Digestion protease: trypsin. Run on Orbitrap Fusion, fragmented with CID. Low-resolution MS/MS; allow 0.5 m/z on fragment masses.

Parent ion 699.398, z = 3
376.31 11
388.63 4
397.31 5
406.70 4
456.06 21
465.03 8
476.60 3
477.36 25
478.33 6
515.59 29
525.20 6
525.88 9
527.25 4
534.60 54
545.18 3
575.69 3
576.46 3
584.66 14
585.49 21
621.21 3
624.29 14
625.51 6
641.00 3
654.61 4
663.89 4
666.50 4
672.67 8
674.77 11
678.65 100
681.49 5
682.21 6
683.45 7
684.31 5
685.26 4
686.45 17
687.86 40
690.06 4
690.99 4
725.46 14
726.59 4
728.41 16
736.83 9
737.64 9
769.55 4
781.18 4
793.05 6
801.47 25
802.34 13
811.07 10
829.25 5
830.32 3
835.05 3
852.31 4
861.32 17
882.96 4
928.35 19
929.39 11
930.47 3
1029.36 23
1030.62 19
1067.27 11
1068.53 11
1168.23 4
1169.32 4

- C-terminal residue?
  That is lysine (K).

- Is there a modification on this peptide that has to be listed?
  Yes. Mods: a TMT 6/10/11-plex tag on the N-terminus and a TMT 6/10/11-plex tag on K15.

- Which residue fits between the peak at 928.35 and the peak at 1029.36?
  The spacing of 101.01 matches threonine (T), whose residue mass is 101.05.

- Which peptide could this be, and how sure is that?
  (+229.16)-AIINSTVTPNMTFTK(+229.16), very high

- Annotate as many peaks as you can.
  376.31: y1 | 477.36: y2 | 478.33: y2 iso1 | 515.59: b8++ | 527.25: b3 | 534.60: y7++ | 584.66: y8++ | 624.29: y3 | 686.45: b11++ | 725.46: y4 | 726.59: y4 iso1 | 728.41: b5 or y11++ | 736.83: b12++ | 801.47: b13-H2O++ or a6 | 861.32: b14++ | 928.35: b7 | 929.39: b7 iso1 | 1029.36: b8 | 1067.27: y7

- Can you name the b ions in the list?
  b3, b7, b8, b11, b12 and b14.

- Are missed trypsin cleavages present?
  It has none.